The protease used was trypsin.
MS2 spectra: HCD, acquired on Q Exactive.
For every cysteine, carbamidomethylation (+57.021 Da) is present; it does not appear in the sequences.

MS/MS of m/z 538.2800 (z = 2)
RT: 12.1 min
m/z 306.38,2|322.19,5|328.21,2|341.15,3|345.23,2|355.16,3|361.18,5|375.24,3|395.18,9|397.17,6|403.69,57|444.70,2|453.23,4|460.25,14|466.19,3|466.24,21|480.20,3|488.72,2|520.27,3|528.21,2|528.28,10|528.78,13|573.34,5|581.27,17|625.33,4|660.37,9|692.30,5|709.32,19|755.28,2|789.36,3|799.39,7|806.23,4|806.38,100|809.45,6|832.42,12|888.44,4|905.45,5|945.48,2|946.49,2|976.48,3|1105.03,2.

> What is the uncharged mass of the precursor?
Mass (neutral) 1074.545 Da, computed as (m/z − 1.00728) × 2.

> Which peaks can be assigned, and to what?
y2 (322.19) | internal PQD (341.15) | y6++ (355.16) | y7-NH3++ (395.18) | y7++ (403.69) | y8++ (453.23) | y4 (466.24) | y5 (581.27) | y6-NH3 (692.30) | y6 (709.32) | y7-NH3 (789.36) | y7 (806.38) | y8 (905.45) | y9 (976.48)

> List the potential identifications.
VAVPQDSGFR
Conf.: confident
Alternatives: -

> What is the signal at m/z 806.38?
m/z 806.38 is due to y7, that is, the last 7 residues (PQDSGFR), charge 1+.

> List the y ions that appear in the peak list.
y2, y4, y5, y6, y7, y8 and y9.

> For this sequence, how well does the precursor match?
Taking 538.2802 as the calculated m/z, the error equals -0.3 ppm.